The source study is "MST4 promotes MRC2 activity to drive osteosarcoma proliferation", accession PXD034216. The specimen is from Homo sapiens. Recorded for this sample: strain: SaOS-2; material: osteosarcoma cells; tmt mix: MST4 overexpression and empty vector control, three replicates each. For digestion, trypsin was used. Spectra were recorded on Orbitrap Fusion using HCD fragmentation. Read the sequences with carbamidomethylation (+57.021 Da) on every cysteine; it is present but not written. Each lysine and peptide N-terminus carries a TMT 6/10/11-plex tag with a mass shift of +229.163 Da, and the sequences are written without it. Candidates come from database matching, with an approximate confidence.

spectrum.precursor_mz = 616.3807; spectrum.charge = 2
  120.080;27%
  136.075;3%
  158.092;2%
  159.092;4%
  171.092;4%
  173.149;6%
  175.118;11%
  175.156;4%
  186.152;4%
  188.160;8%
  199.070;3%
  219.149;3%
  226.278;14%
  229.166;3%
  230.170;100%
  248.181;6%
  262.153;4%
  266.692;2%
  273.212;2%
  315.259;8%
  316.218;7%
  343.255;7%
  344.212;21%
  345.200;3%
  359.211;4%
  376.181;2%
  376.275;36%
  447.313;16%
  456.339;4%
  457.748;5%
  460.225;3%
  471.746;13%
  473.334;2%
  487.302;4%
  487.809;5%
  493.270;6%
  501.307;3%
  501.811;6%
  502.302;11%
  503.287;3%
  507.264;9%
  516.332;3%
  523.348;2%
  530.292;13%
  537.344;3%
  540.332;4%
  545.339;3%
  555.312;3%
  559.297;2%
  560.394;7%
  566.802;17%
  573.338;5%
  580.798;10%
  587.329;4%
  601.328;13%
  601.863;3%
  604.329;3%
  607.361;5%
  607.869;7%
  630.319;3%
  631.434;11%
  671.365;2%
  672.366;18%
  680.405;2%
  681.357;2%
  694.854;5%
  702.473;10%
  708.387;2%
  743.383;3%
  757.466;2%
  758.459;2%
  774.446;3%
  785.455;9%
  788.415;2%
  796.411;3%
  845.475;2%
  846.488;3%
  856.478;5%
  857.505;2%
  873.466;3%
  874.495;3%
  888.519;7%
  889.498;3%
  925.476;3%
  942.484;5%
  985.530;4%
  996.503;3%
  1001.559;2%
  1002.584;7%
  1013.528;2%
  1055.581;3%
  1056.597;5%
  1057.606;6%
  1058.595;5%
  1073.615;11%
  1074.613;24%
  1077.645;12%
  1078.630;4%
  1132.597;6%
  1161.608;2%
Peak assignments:
* 376.275 = y1
* 447.313 = y2
* 560.394 = y3
* 631.434 = y4
* 316.218 = y4^2
* 702.473 = y5
* 344.212 = b1
* 530.292 = b2
* 601.328 = b3
* 672.366 = b4
* 785.455 = b5
* 856.478 = b6
* 502.302 = a2
* 573.338 = a3
* 607.869 = parent-17^2
* 159.092 = imm(W)
* 230.170 = intact tag
Rank 1: NWAAIAK
Est. probability: 0.99
Mods: only the fixed ones; Formula: C52[13C]8H96N12[15N]2O13; Precursor mass error: -1.8 ppm; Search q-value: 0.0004; Source protein: Nuclear receptor corepressor 1 (NCOR1, O75376); Protein positions: 646-652; Measured neutral mass: 1230.747 Da